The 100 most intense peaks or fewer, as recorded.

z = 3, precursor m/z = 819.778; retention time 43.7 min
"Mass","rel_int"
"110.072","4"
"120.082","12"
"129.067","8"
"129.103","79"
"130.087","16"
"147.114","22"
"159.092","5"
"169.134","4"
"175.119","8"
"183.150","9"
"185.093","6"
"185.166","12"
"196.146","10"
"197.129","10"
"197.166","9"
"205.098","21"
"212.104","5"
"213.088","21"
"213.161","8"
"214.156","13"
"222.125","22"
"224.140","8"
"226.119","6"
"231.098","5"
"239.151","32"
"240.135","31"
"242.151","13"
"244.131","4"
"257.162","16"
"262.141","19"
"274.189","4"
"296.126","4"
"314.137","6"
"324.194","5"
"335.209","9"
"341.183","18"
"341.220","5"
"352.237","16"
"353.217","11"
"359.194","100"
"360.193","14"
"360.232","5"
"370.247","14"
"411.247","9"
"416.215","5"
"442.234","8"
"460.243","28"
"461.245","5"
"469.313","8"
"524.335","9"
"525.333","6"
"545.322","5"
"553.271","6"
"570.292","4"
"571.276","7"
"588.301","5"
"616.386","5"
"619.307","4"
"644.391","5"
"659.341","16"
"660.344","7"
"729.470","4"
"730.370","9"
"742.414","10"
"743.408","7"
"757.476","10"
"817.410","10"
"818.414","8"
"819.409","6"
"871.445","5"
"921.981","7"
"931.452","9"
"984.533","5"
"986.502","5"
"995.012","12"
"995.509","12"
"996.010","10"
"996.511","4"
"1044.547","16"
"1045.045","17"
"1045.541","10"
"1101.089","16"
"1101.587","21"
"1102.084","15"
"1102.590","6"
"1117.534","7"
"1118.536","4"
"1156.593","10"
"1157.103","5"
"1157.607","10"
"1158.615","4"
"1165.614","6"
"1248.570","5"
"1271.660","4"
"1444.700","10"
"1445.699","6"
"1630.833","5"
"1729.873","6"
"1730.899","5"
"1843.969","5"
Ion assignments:
* 147.114 = y1
* 262.141 = y2
* 359.194 = y3
* 460.243 = y4
* 588.301 = y5
* 659.341 = y6
* 730.370 = y7
* 817.410 = y8
* 931.452 = y9
* 1117.534 = y10
* 1248.570 = y11
* 1444.700 = y13
* 995.012 = y17^2
* 1044.547 = y18^2
* 1101.089 = y19^2
* 257.162 = b2
* 370.247 = b3
* 469.313 = b4
* 616.386 = b5
* 729.470 = b6
* 129.103 = y1-H2O
* 130.087 = y1-NH3
* 244.131 = y2-H2O
* 341.183 = y3-H2O
* 442.234 = y4-H2O
* 570.292 = y5-H2O
* 571.276 = y5-NH3
* 986.502 = y17-NH3^2
* 1156.593 = y20-NH3^2
* 239.151 = b2-H2O
* 240.135 = b2-NH3
* 352.237 = b3-H2O
* 353.217 = b3-NH3
* 169.134 = PV-CO internal
* 185.093 = PD-CO internal
* 185.166 = IV-CO internal
* 197.129 = PV internal
* 213.088 = PD internal
* 213.161 = IV internal
* 214.156 = QI-CO internal
* 242.151 = QI internal
* 296.126 = TPD-H2O internal
* 314.137 = TPD internal
* 341.220 = QIV internal
* 360.232 = IVF internal
* 545.322 = FLQR internal
* 120.082 = immonium F
* 159.092 = immonium W
* 461.245 = y4 iso1
* 660.344 = y6 iso1
* 818.414 = y8 iso1
* 995.509 = y17^2 iso1
* 996.010 = y17^2 iso2
* 996.511 = y17^2 iso3
* 1045.045 = y18^2 iso1
* 1045.541 = y18^2 iso2
* 1101.587 = y19^2 iso1
* 1102.084 = y19^2 iso2
* 1102.590 = y19^2 iso3
* 1118.536 = y10 iso1
* 1157.103 = y20-NH3^2 iso1
* 1157.607 = y20-NH3^2 iso2
* 1445.699 = y13 iso1
Ranking:
  KQIVFLQRPVMWNSAAQTPDK (almost certain)
Modified residues: none; Source protein: Raftlin-2 (RFTN2, Q52LD8); Precursor neutral mass: 2456.312 Da; Residues whose order the peaks leave open: K1-Q2, Q7-R8, P9-V10

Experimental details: Organism: Homo sapiens. Fragmentation mode: HCD.